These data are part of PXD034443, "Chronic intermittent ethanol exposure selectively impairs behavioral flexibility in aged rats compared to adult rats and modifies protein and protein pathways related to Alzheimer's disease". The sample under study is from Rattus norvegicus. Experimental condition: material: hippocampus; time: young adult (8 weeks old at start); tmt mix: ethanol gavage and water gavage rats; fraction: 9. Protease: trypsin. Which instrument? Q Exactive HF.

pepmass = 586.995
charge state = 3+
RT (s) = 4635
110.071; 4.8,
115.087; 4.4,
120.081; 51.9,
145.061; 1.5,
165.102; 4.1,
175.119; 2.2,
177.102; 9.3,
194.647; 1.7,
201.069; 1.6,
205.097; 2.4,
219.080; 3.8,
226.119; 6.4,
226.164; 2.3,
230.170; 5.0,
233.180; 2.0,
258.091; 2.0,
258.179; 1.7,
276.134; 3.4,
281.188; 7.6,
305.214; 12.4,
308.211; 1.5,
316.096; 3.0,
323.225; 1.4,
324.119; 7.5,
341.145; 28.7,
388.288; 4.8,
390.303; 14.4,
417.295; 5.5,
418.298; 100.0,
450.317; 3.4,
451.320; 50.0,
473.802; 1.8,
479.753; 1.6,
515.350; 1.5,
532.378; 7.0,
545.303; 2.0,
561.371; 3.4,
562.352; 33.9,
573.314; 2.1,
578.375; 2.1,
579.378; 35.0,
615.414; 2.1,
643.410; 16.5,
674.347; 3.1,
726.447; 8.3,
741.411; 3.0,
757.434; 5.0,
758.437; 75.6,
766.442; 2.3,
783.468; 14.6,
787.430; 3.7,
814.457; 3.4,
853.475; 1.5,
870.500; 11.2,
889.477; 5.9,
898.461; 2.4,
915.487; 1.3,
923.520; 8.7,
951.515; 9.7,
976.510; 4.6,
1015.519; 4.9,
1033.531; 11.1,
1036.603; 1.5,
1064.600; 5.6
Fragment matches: 451.320 -> y1 +K[TMTpro], 226.164 -> y1^2+, 579.378 -> y2 +Q, 726.447 -> y3 +F, 783.468 -> y4 +G, 870.500 -> y5 +S, 418.298 -> b1 +[TMTpro]-L, 515.350 -> b2 +P, 643.410 -> b3 +Q, 758.437 -> b4 +D, 889.477 -> b5 +M, 976.510 -> b6 +S, 1033.531 -> b7 +G, 561.371 -> y2-H2O, 562.352 -> y2-NH3, 766.442 -> y4-NH3, 853.475 -> y5-NH3, 741.411 -> b4-NH3, 1015.519 -> b7-H2O, 390.303 -> a1, 615.414 -> a3, 145.061 -> internal SG, 177.102 -> internal GF-CO, 201.069 -> internal MS-H2O, 205.097 -> internal GF, 219.080 -> internal MS, 226.119 -> internal PQ, 276.134 -> internal FQ, 341.145 -> internal PQD, 120.081 -> immonium F, 305.214 -> intact tag
Interpretation: [TMTpro]-LPQDMSGFQK[TMTpro] (99%)
PTMs: a TMTpro tag on the N-terminus and a TMTpro tag on K10
Calculated mass: 1757.9631 Da
Intensity explained: 81%
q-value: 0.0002
Observed mass: 1757.963 Da
Order not fixed by the main ion series: none